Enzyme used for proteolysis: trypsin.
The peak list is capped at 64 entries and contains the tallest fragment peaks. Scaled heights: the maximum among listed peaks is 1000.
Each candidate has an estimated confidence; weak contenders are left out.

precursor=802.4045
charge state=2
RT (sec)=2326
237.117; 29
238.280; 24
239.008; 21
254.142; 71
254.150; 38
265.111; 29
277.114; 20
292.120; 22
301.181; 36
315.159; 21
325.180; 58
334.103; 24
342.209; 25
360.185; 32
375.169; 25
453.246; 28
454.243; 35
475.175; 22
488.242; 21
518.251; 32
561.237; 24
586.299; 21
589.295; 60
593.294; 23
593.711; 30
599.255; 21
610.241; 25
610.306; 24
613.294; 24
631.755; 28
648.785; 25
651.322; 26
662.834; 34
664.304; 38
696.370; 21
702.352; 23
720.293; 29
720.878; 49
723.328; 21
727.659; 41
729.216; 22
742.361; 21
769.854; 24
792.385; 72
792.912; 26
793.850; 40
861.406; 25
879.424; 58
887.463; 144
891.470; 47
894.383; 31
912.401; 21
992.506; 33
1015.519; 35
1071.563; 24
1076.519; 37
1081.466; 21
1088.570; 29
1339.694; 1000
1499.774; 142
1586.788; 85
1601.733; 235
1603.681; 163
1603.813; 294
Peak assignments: 254.150 (internal-PGV), 453.246 (internal-PGVAQ), 518.251 (b5), 589.295 (b6), 720.878 (y13++), 887.463 (y7), 1015.519 (y8), 1339.694 (y12), 1603.813 (precursor)
Best candidate: YTPGVAQPC(cam)LEIQK
Est. probability: 0.55
Other possibilities: none of these (0.45)